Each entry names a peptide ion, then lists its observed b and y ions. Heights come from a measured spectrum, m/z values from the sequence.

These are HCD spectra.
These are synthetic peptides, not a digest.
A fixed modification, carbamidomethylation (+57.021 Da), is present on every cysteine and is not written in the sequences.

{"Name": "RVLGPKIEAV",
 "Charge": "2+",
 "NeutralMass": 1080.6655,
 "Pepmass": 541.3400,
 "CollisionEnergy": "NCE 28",
 "mz_values": [118.086, 189.123, 256.177, 262.171, 318.166, 326.219, 369.261, 382.761, 426.282, 431.250, 447.282, 482.801, 523.335, 559.345, 651.430, 656.398, 713.419, 764.514, 826.503, 893.557, 925.572, 964.594],
 "intensity_values": [140, 186, 119, 11, 124, 182, 382, 346, 309, 57, 985, 999, 97, 10, 607, 26, 43, 523, 22, 164, 15, 15],
 "label": ["y1", "y2", "b2", "b5++", "y3", "b6++", "b3", "b7++", "b4", "y4", "b8++", "b9++", "b5", "y5", "b6", "y6", "y7", "b7", "y8", "b8", "y9", "b9"]}

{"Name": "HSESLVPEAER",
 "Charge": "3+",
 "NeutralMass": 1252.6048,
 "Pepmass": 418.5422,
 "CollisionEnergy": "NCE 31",
 "mz_values": [175.119, 225.098, 301.151, 304.162, 354.141, 375.199, 441.173, 504.241, 554.257, 601.294, 653.325, 700.362],
 "intensity_values": [182, 136, 480, 19, 76, 315, 198, 345, 375, 999, 59, 13],
 "label": ["y1", "b2", "y5++", "y2", "b3", "y3", "b4", "y4", "b5", "y5", "b6", "y6"]}

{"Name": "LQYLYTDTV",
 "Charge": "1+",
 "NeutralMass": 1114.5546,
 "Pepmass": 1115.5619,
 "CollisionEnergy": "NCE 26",
 "mz_values": [242.150, 334.161, 405.213, 435.209, 518.297, 598.272, 681.361, 711.356, 782.408, 874.419, 897.435, 998.483],
 "intensity_values": [443, 26, 999, 61, 460, 220, 302, 100, 117, 111, 134, 214],
 "label": ["b2", "y3", "b3", "y4", "b4", "y5", "b5", "y6", "b6", "y7", "b7", "b8"]}

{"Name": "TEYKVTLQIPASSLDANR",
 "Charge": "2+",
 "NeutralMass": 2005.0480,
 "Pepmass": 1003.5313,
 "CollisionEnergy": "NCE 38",
 "mz_values": [175.119, 231.098, 289.162, 360.199, 394.161, 475.226, 522.256, 588.310, 621.324, 675.342, 722.372, 762.374, 833.411, 835.456, 930.464, 963.515, 1043.548, 1076.599, 1171.607, 1284.691, 1385.738, 1484.807],
 "intensity_values": [106, 428, 21, 519, 125, 42, 48, 24, 223, 39, 64, 43, 43, 19, 999, 15, 265, 7, 232, 190, 382, 125],
 "label": ["y1", "b2", "y2", "y3", "b3", "y4", "b4", "y5", "b5", "y6", "b6", "y7", "y8", "b7", "y9", "b8", "y10", "b9", "y11", "y12", "y13", "y14"]}

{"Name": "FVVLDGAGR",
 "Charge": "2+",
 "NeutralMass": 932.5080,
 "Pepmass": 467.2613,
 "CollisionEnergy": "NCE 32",
 "mz_values": [175.119, 232.140, 247.144, 294.659, 303.178, 344.193, 346.213, 360.199, 459.297, 475.226, 588.310, 687.378, 786.447],
 "intensity_values": [31, 12, 495, 7, 12, 3, 70, 475, 2, 391, 528, 999, 77],
 "label": ["y1", "y2", "b2", "y6++", "y3", "y7++", "b3", "y4", "b4", "y5", "y6", "y7", "y8"]}

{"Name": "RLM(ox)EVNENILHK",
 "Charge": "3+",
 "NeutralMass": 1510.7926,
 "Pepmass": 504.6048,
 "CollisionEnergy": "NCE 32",
 "mz_values": [147.113, 209.118, 255.674, 270.192, 273.639, 284.172, 312.695, 323.173, 377.216, 397.256, 417.228, 434.238, 444.716, 510.340, 546.270, 558.279, 624.383, 645.339, 678.353, 753.425, 759.382, 867.468, 888.424, 966.537, 1002.467, 1115.551, 1228.635],
 "intensity_values": [110, 128, 8, 144, 98, 384, 13, 16, 17, 252, 473, 22, 39, 121, 999, 8, 192, 250, 21, 119, 174, 184, 65, 7, 63, 10, 10],
 "label": ["y1", "b3++", "y4++", "b2", "b4++", "y2", "y5++", "b5++", "y6++", "y3", "b3", "y7++", "b7++", "y4", "b4", "b9++", "y5", "b5", "y11++", "y6", "b6", "y7", "b7", "y8", "b8", "b9", "b10"]}

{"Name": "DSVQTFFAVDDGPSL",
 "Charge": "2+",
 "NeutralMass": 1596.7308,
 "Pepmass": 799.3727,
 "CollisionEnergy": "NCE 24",
 "mz_values": [132.102, 219.134, 316.187, 373.208, 430.193, 488.235, 531.241, 603.262, 678.309, 702.330, 773.368, 825.378, 896.415, 920.436, 995.483],
 "intensity_values": [566, 496, 497, 278, 170, 138, 265, 999, 220, 680, 825, 306, 391, 600, 316],
 "label": ["y1", "y2", "y3", "y4", "b4", "y5", "b5", "y6", "b6", "y7", "y8", "b7", "b8", "y9", "b9"]}

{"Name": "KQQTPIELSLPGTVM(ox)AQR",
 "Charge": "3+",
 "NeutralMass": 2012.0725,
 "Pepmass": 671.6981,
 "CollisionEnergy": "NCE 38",
 "mz_values": [175.119, 243.637, 257.161, 261.129, 292.164, 303.178, 310.663, 374.215, 385.219, 413.227, 438.224, 469.769, 486.267, 513.285, 521.250, 583.320, 620.318, 696.404, 721.366, 778.388, 825.446, 875.440, 938.531, 988.524, 1025.563, 1075.556, 1138.647],
 "intensity_values": [239, 15, 70, 14, 78, 51, 14, 147, 92, 88, 672, 11, 326, 33, 169, 66, 116, 422, 116, 302, 480, 999, 65, 29, 100, 32, 30],
 "label": ["y1", "b4++", "b2", "y4++", "b5++", "y2", "y5++", "y3", "b3", "b7++", "y8++", "b8++", "b4", "b9++", "y4", "b5", "y5", "b6", "y6", "y7", "b7", "y8", "b8", "y9", "b9", "y10", "b10"]}

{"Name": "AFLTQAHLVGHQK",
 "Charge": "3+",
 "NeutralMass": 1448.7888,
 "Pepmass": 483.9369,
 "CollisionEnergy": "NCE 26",
 "mz_values": [147.113, 219.113, 275.171, 445.254, 469.252, 509.283, 559.807, 561.303, 568.320, 616.349, 681.404, 689.883, 818.463, 889.500],
 "intensity_values": [87, 278, 31, 30, 94, 60, 570, 45, 56, 999, 58, 96, 45, 27],
 "label": ["y1", "b2", "y2", "y8++", "y4", "y9++", "y10++", "b5", "y5", "y11++", "y6", "y12++", "y7", "y8"]}